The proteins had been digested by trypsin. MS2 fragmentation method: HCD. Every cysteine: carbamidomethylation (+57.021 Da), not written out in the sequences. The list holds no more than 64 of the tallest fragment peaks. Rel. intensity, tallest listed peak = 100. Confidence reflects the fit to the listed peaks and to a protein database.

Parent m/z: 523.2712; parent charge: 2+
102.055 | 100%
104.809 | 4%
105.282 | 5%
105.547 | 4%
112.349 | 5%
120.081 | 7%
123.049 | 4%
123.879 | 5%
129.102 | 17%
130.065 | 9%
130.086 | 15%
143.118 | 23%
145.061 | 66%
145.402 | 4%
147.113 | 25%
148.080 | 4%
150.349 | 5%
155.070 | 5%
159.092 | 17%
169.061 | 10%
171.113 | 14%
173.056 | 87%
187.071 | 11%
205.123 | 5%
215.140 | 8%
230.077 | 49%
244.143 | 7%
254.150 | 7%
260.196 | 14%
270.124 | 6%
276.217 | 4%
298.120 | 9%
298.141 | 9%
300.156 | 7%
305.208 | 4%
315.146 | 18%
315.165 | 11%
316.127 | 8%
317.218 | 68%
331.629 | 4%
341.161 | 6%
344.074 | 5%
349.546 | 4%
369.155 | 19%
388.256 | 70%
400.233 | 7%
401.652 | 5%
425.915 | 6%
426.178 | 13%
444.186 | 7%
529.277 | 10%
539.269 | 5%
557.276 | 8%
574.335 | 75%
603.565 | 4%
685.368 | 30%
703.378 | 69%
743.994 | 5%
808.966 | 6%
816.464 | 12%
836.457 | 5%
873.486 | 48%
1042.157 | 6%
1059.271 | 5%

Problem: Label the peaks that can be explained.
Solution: 102.055 -> Imm-E, 129.102 -> y1-H2O, 130.086 -> y1-NH3, 143.118 -> internal-GL-CO, 145.061 -> a1, 147.113 -> y1, 159.092 -> Imm-W, 171.113 -> internal-GL, 173.056 -> b1, 230.077 -> b2, 260.196 -> y2, 298.120 -> internal-EW-H2O, 300.156 -> internal-GLE, 315.146 -> internal-WAG, 315.165 -> a3, 316.127 -> internal-EW, 317.218 -> y3, 388.256 -> y4, 444.186 -> internal-EWAG, 574.335 -> y5, 685.368 -> y6-H2O, 703.378 -> y6, 816.464 -> y7, 873.486 -> y8

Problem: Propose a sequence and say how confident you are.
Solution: (carb)-EGLEWAGLK - firm, 99%